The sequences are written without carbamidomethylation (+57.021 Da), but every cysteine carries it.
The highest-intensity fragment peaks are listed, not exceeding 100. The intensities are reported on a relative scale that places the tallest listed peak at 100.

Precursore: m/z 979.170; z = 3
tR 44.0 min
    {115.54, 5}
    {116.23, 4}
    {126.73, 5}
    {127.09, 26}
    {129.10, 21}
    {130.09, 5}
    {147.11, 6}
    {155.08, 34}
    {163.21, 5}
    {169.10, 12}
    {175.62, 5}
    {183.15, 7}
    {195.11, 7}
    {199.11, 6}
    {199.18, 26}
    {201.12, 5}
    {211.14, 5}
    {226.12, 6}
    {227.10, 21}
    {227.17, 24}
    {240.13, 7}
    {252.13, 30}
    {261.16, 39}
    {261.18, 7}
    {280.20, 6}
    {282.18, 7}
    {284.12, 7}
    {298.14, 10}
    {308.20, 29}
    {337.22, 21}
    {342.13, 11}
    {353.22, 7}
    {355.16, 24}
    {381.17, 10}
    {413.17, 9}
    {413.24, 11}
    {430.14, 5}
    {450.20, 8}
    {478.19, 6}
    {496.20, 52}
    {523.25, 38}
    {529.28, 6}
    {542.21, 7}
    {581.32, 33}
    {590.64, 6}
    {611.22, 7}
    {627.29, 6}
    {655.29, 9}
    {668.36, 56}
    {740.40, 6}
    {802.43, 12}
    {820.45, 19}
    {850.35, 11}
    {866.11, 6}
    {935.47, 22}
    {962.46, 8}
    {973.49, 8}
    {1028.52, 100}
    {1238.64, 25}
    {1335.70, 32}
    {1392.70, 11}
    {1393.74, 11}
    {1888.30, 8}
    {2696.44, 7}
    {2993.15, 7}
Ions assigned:
147.11	y1
261.16	y2
802.43	y7
1028.52	y9
1238.64	y11
1335.70	y12
668.36	y12++
227.17	b2
413.24	b4
581.32	b6
820.45	b9
935.47	b10
129.10	y1-H2O
130.09	y1-NH3
280.20	b3-H2O
199.18	a2
973.49	p-NH3+++
127.09	int(PG-CO)
155.08	int(PG)
169.10	int(PA)
183.15	int(PI-CO)
195.11	int(PP)
199.11	int(PE-CO)
211.14	int(PI)
227.10	int(PE)
240.13	int(APA)
252.13	int(PGP)
284.12	int(ADP)
298.14	int(PEA)
308.20	int(PPI)
342.13	int(PED)
355.16	int(ADPA)
381.17	int(DPAP)
496.20	int(PGPED)
523.25	int(PAPAAD)
542.21	int(PEADE)
655.29	int(PEADEL)
Proposed peptide: LLADPAPAADPGPEDIGPPIPEADELLNK
Reliability: 90%
Modifications: none
Theoretical neutral mass: 2934.4862 Da
Share of listed intensity explained: 79%
Backbone bonds with an ion: 11 of 28
Observed mass: 2934.488 Da

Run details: organism=Homo sapiens. Post-mortem brain tissue from a person with dementia was separated by ultracentrifugation into soluble and aggregated (amyloidal plaque) protein fractions to profile their proteomes and protein deamidation. Tryptic peptides of each preparation were fractionated by ERLIC and each fraction analysed by LC-MS/MS. The sample: run type: fraction series; material: post-mortem brain tissue; clinical group: dementia; fraction: ERLIC fraction 17. Precursors were fragmented using HCD.